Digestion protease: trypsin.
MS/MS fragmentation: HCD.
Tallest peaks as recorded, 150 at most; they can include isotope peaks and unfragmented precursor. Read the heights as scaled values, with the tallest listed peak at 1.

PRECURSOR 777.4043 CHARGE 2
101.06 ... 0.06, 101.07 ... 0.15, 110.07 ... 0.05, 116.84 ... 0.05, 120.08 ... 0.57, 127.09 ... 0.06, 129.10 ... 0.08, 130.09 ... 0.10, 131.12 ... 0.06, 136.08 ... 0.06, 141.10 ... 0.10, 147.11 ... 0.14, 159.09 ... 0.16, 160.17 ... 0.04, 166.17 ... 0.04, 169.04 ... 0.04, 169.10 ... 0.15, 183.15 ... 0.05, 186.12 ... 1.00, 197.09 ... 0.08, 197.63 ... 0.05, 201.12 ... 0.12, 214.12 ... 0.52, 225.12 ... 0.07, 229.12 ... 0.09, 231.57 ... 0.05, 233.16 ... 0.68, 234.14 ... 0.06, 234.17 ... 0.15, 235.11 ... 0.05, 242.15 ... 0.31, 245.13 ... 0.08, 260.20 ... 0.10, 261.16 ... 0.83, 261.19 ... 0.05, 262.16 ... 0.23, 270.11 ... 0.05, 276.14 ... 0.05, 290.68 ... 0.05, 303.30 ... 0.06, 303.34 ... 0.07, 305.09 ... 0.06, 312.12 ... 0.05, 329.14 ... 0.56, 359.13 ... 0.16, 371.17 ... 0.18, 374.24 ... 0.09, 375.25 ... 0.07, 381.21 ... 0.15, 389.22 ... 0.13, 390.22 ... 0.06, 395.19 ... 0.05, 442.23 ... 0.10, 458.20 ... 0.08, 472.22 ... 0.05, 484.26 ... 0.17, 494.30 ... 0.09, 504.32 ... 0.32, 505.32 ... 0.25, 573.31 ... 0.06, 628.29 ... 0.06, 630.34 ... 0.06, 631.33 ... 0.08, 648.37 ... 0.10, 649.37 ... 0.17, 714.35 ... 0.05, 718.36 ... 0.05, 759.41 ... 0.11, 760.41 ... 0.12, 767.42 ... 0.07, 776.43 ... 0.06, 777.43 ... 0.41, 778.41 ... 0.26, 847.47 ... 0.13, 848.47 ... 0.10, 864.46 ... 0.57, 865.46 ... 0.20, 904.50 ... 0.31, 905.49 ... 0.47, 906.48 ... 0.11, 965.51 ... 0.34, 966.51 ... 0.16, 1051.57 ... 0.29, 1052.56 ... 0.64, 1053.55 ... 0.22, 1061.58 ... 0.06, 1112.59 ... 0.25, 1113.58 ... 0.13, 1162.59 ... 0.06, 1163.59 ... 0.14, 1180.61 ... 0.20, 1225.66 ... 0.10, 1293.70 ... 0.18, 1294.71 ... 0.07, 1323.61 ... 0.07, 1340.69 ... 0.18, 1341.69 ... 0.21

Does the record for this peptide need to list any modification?
Affirmative: carbamidomethylation on C8.

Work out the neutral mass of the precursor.
1552.794 Da, the result of (m/z minus 1.00728) times 2.

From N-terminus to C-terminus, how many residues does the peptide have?
The peptide has 13 residues.

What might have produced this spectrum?
NVDLFTPC[Carbamidomethyl]LIFSK
Estimated confidence: confident

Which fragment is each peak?
186.12 -> a2, 120.08 -> immonium F, 864.46 -> y7, 329.14 -> b3, 214.12 -> b2, 965.51 -> y8, 1112.59 -> y9, 1341.69 -> y11 isotope, 865.46 -> y7 isotope, 371.17 -> internal PC[Carbamidomethyl]L, 1340.69 -> y11, 484.26 -> internal PC[Carbamidomethyl]LI, 966.51 -> y8 isotope, 381.21 -> y3, 147.11 -> y1, 130.09 -> y1-NH3, 1225.66 -> y10, 442.23 -> b4, 374.24 -> internal LIF, 494.30 -> y4, 129.10 -> y1-H2O, 197.09 -> b2-NH3, 234.14 -> y2, 718.36 -> internal PC[Carbamidomethyl]LIFS, 472.22 -> internal TPC[Carbamidomethyl]L, 312.12 -> b3-NH3

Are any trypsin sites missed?
It has none.